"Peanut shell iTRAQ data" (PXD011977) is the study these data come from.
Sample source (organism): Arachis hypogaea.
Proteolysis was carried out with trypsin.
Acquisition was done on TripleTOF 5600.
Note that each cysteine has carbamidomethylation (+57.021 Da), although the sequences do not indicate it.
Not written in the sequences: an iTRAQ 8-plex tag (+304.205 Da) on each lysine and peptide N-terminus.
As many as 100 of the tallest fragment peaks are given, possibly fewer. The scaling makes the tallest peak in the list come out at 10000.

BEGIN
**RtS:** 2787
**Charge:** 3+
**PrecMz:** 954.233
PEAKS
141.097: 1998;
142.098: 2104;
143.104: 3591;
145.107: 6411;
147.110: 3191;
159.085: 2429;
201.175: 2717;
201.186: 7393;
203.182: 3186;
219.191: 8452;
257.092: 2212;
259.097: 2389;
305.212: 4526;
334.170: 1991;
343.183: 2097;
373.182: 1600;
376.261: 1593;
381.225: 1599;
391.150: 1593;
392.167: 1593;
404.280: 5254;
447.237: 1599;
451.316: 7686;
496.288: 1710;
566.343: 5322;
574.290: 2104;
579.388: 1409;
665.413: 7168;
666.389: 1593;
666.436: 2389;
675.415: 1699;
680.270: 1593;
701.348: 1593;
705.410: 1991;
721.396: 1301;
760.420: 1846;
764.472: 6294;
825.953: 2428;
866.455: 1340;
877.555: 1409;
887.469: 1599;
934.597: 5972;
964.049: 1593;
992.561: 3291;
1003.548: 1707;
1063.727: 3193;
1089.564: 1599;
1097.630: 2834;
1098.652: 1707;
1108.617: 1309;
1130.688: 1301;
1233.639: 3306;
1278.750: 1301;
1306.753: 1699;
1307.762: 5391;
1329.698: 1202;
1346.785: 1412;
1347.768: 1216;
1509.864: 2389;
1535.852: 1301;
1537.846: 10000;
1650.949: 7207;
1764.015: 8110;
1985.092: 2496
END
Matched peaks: tag ion at 305.212 | b(1) at 404.280 | y(1) at 451.316 | y(2) at 566.343 | y(3) at 665.413 | b(9)-H2O^2 at 760.420 | y(4) at 764.472 | y(12)-H2O^2 at 825.953 | y(5) at 877.555 | y(6) at 934.597 | b(12)^2 at 964.049 | b(13)^2 at 992.561 | b(5) at 1063.727 | y(7) at 1097.630 | b(15)^2 at 1098.652 | b(7) at 1307.762 | a(9) at 1509.864 | b(9) at 1537.846 | b(10) at 1650.949 | b(11) at 1764.015
Peptide: VGGKLEDTELIYGIVVDK (prob. 99%)
Modified residues: only the fixed ones; Calculated mass: 2859.6725 Da; Order not shown by the fragments: G2-L5, E6-D7, T8-E9